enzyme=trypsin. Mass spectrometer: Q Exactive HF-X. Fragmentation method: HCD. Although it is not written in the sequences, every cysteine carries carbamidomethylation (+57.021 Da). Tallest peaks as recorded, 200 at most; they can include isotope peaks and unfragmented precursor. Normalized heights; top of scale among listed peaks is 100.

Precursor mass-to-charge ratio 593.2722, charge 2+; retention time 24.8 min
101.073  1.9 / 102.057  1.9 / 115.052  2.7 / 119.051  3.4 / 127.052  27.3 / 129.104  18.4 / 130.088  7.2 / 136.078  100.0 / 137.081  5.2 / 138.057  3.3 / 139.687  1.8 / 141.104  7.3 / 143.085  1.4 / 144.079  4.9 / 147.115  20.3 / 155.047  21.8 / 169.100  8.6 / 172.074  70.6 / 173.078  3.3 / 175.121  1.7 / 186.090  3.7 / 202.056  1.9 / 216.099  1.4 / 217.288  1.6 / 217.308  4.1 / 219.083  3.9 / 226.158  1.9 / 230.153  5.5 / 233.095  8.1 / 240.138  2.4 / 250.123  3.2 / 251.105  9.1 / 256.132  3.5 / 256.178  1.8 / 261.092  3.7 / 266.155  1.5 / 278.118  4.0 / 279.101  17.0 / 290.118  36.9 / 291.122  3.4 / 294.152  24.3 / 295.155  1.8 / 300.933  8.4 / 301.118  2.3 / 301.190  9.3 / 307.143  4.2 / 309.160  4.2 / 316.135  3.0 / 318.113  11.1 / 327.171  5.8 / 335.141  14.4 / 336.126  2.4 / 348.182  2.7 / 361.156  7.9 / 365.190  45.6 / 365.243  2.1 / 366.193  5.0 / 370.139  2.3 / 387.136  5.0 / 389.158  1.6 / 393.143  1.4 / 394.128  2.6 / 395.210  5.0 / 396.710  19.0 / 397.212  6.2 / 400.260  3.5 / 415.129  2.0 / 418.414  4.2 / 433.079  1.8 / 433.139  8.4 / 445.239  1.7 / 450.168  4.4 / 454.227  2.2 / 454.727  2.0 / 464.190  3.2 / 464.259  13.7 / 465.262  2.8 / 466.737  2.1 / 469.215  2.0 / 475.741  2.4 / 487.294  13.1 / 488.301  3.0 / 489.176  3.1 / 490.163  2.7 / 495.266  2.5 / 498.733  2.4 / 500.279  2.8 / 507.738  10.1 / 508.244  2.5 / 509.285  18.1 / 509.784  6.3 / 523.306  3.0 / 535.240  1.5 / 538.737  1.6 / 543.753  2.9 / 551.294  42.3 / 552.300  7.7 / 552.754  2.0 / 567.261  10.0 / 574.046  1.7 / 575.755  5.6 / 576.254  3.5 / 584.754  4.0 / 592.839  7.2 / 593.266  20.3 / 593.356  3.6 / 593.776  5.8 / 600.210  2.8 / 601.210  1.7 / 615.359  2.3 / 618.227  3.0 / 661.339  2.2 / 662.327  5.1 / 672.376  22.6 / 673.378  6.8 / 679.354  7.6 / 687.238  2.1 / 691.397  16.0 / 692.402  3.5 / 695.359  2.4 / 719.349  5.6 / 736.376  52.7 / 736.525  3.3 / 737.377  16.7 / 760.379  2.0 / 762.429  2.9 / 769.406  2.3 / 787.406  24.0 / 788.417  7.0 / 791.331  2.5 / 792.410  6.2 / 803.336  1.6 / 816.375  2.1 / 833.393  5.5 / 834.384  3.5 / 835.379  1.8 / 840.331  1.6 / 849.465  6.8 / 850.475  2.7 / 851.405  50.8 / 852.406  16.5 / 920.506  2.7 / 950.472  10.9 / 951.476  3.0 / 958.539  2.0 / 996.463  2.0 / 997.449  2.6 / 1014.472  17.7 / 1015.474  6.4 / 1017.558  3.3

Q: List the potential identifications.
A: YDDPKGDYGR
Est. probability: 95%

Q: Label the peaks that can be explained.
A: 136.078: imm. Y, 396.710: y7(2+), 279.101: b2, 567.261: y5, 251.105: a2, 397.212: y7(2+) isotope, 792.410: y7, 137.081: imm. Y isotope, 395.210: y3, 584.754: precursor-NH3(2+), 261.092: b2-H2O, 348.182: y6(2+), 394.128: b3, 791.331: b7, 695.359: y6, 454.227: y8(2+), 454.727: y8(2+) isotope, 175.121: y1

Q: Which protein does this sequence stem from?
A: LCP family protein (RAK27_09135, A0AAW9K2X6, Carnobacterium maltaromaticum), residues 199 to 208.

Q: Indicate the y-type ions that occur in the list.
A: y1, y3, y5, y6, y7 and y8.

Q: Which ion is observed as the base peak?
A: The m/z 136.078 peak is imm. Y, meaning the immonium ion of tyrosine.